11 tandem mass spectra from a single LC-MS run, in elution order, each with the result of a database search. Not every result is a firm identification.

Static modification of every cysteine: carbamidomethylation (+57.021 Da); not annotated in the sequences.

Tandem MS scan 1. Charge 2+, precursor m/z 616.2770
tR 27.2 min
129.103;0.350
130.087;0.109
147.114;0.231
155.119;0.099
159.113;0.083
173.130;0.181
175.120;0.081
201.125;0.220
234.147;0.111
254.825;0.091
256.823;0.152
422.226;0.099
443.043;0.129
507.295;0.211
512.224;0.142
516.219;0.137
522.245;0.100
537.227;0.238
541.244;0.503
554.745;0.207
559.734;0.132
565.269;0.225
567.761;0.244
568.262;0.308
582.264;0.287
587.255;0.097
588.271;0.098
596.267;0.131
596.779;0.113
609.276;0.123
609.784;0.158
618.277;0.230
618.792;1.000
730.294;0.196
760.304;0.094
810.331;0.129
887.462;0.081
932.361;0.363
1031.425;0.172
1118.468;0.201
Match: LSVGDSNDTSSK with a sodium ion in place of a proton (+21.982 Da); the site is not settled - 90%
Measured neutral mass: 1230.539 Da
Assignments: y1 = 147.114, y2 = 234.147, y4 = 422.226, y9 = 932.361, y10 = 1031.425, y10(2+) = 516.219, y11 = 1118.468, y11(2+) = 559.734, b2 = 201.125, b8 = 810.331, y1-H2O = 129.103, y1-NH3 = 130.087, a2 = 173.130

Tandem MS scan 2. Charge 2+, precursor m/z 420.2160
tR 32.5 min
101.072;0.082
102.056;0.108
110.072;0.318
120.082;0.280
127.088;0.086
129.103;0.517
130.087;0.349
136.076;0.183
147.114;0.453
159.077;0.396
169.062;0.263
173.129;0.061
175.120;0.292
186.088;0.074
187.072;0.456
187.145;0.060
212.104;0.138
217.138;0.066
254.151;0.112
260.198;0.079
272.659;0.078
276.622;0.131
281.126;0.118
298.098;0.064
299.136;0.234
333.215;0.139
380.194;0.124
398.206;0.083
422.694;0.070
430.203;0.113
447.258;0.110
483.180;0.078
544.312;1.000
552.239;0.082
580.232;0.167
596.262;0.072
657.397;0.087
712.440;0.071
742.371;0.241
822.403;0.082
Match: PGQCHIK - 90%
Monoisotopic mass: 838.4120 Da; Measured neutral mass: 838.417 Da; Residues the ladder does not order: G2-H5
Assignments: y1 = 147.114, y2 = 260.198, y6 = 742.371, b5 = 580.232, y1-H2O = 129.103, y1-NH3 = 130.087, a2 = 127.088, a5 = 552.239, internal-GQCH = 483.180, Q immonium = 101.072, H immonium = 110.072

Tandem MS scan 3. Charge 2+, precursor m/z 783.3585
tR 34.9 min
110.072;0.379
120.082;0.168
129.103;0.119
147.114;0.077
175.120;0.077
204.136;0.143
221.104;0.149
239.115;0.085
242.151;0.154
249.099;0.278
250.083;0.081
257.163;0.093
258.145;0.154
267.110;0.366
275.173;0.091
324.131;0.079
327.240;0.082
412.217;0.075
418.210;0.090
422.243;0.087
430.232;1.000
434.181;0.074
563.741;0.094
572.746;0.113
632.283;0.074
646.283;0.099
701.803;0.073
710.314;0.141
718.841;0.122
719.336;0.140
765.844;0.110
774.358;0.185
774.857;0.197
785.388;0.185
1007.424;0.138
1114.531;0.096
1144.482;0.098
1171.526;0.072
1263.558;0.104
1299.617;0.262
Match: EHGQLQYEHFQK and a sodium ion in place of a proton (+21.982 Da), position not fixed by the fragments - 90%
Measured neutral mass: 1564.702 Da
Assignments: y1 = 147.114, y2 = 275.173, y3 = 422.243, y8 = 1114.531, y10 = 1299.617, y11(2+) = 718.841, b2 = 267.110, b3 = 324.131, b8 = 1007.424, b9 = 1144.482, b9(2+) = 572.746, b10(2+) = 646.283, y1-H2O = 129.103, y2-H2O = 257.163, y2-NH3 = 258.145, b2-H2O = 249.099, b4-H2O = 434.181, b9-H2O(2+) = 563.741, b11-NH3(2+) = 701.803, a2 = 239.115, prec-H2O(2+) = 774.358, prec-NH3(2+) = 774.857, internal-QL = 242.151, H immonium = 110.072, F immonium = 120.082

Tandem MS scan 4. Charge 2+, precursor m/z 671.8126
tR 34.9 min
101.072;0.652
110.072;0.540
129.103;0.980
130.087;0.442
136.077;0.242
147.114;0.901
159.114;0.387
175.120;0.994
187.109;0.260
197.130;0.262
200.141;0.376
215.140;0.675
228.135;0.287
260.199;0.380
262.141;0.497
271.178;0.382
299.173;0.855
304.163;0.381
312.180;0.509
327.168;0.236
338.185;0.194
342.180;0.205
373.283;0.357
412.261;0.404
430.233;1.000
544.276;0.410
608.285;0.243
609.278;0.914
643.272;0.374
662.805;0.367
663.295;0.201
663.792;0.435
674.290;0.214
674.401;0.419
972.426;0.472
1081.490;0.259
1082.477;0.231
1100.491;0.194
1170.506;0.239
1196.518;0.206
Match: ELQSTALSNDDK, carrying a sodium ion in place of a proton (+21.982 Da) at an undetermined site - 40%
Measured neutral mass: 1341.611 Da
Assignments: y1 = 147.114, y2 = 262.141, y9 = 972.426, y10 = 1100.491, b10 = 1081.490, b11 = 1196.518, y1-H2O = 129.103, y1-NH3 = 130.087, y10-H2O = 1082.477, a2 = 215.140, prec-H2O(2+) = 662.805, prec-NH3(2+) = 663.295, internal-LQST = 430.233, Q immonium = 101.072

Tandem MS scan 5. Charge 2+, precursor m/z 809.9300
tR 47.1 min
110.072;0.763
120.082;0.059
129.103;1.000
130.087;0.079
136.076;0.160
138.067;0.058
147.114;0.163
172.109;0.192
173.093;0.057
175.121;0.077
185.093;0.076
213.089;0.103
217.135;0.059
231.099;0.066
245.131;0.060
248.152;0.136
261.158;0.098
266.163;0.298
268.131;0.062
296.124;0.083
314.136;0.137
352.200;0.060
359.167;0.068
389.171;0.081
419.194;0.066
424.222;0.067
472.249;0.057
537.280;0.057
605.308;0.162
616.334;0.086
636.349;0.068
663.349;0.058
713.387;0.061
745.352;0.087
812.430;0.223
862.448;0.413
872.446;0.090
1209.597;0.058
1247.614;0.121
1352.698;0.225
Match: HKPFNIQTEVYNK via the M+1 peak - 85%
Monoisotopic mass: 1616.8311 Da; Measured neutral mass: 1617.845 Da (M+1 peak); Residues the ladder does not order: H1-K2, P3-V10
Assignments: y1 = 147.114, y2 = 261.158, y3 = 424.222, y11 = 1352.698, b2 = 266.163, y1-H2O = 129.103, y1-NH3 = 130.087, b2-H2O = 248.152, H immonium = 110.072, F immonium = 120.082, Y immonium = 136.076

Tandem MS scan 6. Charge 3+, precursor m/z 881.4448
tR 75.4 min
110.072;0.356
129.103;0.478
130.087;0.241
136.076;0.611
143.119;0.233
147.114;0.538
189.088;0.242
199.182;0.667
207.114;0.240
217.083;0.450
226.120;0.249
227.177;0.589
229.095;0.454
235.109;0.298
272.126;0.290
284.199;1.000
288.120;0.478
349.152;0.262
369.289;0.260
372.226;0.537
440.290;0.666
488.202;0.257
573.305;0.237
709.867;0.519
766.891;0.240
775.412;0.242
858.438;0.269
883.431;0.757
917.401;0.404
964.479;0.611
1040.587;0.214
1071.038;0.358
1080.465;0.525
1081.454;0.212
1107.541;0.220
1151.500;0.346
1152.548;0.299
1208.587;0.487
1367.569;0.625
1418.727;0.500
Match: SEAAEIIPDHRPPQDWPQQGEIK via the M+1 peak - 90%
Monoisotopic mass: 2640.2932 Da; Measured neutral mass: 2641.313 Da (M+1 peak); Residues the ladder does not order: S1-E2, A4-E5, P8-D9, H10-I22
Assignments: y1 = 147.114, y14(2+) = 858.438, y16(2+) = 964.479, b2 = 217.083, b3 = 288.120, b5 = 488.202, y1-H2O = 129.103, y1-NH3 = 130.087, a2 = 189.088, internal-EAA = 272.126, H immonium = 110.072

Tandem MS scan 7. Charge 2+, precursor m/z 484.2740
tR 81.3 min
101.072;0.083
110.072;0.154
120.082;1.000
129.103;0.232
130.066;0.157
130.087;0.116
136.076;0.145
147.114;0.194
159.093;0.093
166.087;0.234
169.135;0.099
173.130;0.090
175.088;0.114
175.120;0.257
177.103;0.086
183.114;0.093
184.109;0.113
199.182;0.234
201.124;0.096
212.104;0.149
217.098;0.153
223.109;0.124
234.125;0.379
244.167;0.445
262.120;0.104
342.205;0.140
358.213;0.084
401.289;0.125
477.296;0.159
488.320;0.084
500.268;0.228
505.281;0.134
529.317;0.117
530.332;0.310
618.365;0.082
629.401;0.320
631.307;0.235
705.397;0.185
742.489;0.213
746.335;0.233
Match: INDHILSR - 40% or VYSSRISR - 5%
Measured neutral mass: 966.533 Da
Assignments (top candidate): y1 = 175.120, y4 = 488.320, y3-NH3 = 358.213, H immonium = 110.072

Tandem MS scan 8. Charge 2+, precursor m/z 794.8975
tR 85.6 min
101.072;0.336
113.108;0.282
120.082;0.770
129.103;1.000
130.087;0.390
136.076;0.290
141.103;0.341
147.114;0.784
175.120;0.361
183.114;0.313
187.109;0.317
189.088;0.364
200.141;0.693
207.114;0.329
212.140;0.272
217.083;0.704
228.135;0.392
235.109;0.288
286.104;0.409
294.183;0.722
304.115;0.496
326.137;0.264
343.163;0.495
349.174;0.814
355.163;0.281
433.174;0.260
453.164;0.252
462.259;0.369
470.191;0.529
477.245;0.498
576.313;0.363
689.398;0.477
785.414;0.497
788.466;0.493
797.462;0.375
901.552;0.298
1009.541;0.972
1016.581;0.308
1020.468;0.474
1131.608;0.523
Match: SESFQPVKFEDFK via the M+1 peak - 80%
Measured neutral mass: 1587.780 Da (M+1 peak)
Assignments: y1 = 147.114, y2 = 294.183, y8 = 1009.541, b2 = 217.083, b3 = 304.115, y1-H2O = 129.103, y1-NH3 = 130.087, b3-H2O = 286.104, b4-H2O = 433.174, a2 = 189.088, Q immonium = 101.072, F immonium = 120.082

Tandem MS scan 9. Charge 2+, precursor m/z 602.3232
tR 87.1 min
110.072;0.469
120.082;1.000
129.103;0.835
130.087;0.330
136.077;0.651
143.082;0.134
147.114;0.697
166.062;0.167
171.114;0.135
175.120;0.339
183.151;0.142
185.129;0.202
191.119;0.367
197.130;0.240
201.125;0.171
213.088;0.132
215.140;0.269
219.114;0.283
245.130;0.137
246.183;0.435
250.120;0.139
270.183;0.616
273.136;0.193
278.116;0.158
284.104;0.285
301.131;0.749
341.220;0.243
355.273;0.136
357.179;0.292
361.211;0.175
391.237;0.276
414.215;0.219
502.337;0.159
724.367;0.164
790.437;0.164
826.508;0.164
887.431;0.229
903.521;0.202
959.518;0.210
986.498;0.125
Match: YHLSTAAVDVK - 99%
Monoisotopic mass: 1202.6295 Da; Measured neutral mass: 1202.632 Da; Residues the ladder does not order: Y1-H2, S4-V8
Assignments: y1 = 147.114, y2 = 246.183, y3 = 361.211, y8 = 790.437, y9 = 903.521, b2 = 301.131, b3 = 414.215, y1-H2O = 129.103, y1-NH3 = 130.087, a2 = 273.136, internal-AAVD = 357.179, H immonium = 110.072, Y immonium = 136.077

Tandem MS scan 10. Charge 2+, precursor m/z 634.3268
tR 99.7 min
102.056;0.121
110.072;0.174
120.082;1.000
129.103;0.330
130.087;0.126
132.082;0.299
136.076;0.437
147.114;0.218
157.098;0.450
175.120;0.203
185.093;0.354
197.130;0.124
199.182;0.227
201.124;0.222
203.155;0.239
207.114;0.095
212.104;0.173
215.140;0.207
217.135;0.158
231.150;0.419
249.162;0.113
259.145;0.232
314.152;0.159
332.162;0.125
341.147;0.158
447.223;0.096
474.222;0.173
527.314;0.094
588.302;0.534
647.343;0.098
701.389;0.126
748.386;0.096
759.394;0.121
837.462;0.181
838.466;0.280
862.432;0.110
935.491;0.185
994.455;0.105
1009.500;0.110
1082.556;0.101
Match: SPFSFLPNETK via the M+1 peak - 99%
Monoisotopic mass: 1265.6292 Da; Measured neutral mass: 1266.639 Da (M+1 peak); Residues the ladder does not order: S1-P2, S4-F5, P7-T10
Assignments: y1 = 147.114, y5 = 588.302, y6 = 701.389, y8 = 935.491, y9 = 1082.556, b2 = 185.093, b3 = 332.162, y1-H2O = 129.103, y1-NH3 = 130.087, y4-NH3 = 474.222, b3-H2O = 314.152, a2 = 157.098, internal-PN = 212.104, internal-PNE = 341.147, E immonium = 102.056, F immonium = 120.082

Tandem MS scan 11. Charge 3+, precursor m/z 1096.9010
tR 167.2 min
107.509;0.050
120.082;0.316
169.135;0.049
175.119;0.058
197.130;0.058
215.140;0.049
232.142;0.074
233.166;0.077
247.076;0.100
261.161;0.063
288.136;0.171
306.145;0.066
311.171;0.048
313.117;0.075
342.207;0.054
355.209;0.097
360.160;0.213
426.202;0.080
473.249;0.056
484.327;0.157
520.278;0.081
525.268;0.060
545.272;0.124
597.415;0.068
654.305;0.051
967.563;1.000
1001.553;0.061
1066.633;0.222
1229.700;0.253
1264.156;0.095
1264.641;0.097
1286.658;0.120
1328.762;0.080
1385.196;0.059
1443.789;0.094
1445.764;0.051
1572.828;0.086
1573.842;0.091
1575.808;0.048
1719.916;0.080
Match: ASFITPVPGGVGPMTVAMLCSNVYDAALIHAK via the M+1 peak - 55%
Measured neutral mass: 3287.681 Da (M+1 peak)
Assignments: y3 = 355.209, y9 = 1001.553, y25(2+) = 1286.658, b3 = 306.145, b5 = 520.278, b3-H2O = 288.136, F immonium = 120.082

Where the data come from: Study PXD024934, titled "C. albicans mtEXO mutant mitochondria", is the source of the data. Sample: Candida albicans. Sample details: material: isolated mitochondria; extract: FASP trypsin digest. The protease here was trypsin. Which instrument and fragmentation? LTQ Orbitrap Elite and HCD.